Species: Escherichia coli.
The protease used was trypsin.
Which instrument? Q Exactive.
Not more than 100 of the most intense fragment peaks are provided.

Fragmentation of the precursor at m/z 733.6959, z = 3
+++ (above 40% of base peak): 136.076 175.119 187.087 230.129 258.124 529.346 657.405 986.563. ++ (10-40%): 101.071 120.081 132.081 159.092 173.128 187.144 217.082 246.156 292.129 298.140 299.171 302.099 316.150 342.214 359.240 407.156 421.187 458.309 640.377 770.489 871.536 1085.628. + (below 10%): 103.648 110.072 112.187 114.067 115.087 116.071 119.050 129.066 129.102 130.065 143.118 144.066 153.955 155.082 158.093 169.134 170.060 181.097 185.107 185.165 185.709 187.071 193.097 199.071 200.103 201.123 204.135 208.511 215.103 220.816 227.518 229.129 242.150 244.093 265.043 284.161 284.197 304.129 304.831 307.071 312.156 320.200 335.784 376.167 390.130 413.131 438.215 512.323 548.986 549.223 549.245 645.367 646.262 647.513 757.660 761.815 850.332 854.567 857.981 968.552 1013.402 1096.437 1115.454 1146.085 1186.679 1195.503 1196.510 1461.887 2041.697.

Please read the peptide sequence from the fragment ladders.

The neutral mass is 2198.066 Da for the 3+ precursor at m/z 733.6959.

y ions in order from the C-terminus, measured from water plus a proton (19.018):
y1 175.119: +156.101 = R
y2 246.156: +71.037 = A
y3 359.240: +113.084 = L/I
y4 458.309: +99.069 = V
y5 529.346: +71.037 = A
y6 657.405: +128.059 = Q
y7 770.489: +113.084 = L/I
y8 871.536: +101.047 = T
y9 986.563: +115.027 = D
y10 1085.628: +99.065 = V
y11 1186.679: +101.051 = T
From the last y ion to the intact peptide (MH+): 1012.39 = an unassigned stretch

b ladder, read from the N-terminal end, beginning with a proton (1.007):
b2 258.124: +257.117 = a gap that may be A + W, or E + Q (this step gives no order)
b3 421.187: +163.063 = Y
b4 549.245: +128.058 = Q
b ion 850.332: +301.087 = a gap that may be D + W (this step gives no order)
b ion 1013.402: +163.070 = Y

Combined: (257.117 Da)YQ(301.087 Da)YTVDTLQAVLAR. These steps give only the mass of each gap. I and L are not distinguished.

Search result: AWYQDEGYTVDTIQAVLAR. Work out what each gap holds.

AW accounts for the 257.117 gap (calc. 257.116).
DEG accounts for the 301.087 gap (calc. 301.091).
Whole peptide: calculated 2198.064 Da, measured 2198.066.

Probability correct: 0.99
Fragment annotation: 657.405 is y6, 136.076 is immonium Y, 258.124 is b2, 175.119 is y1, 529.346 is y5, 986.563 is y9, 230.129 is a2, 246.156 is y2, 458.309 is y4, 359.240 is y3, 871.536 is y8, 292.129 is int(YQ), 173.128 is int(TV-CO), 159.092 is immonium W, 770.489 is y7, 640.377 is y6-NH3, 217.082 is int(DT), 1085.628 is y10, 316.150 is int(TVD), 342.214 is y3-NH3, 299.171 is int(QAV), 407.156 is int(YQD), 302.099 is int(DEG), 298.140 is int(TVD-H2O), 101.071 is immonium Q, 421.187 is b3, 242.150 is int(IQ), 201.123 is int(TV), 158.093 is y1-NH3, 1013.402 is b8, 244.093 is int(QD), 229.129 is y2-NH3, 187.071 is int(EG), 850.332 is b7, 1096.437 is b9-H2O, 215.103 is int(VD), 968.552 is y9-H2O, 199.071 is int(DT-H2O), 200.103 is int(QA), 1196.510 is b10-H2O M+1, 1186.679 is y11, 1195.503 is b10-H2O, 646.262 is b5-H2O, 549.245 is b4, 512.323 is y5-NH3, 284.197 is int(AVL)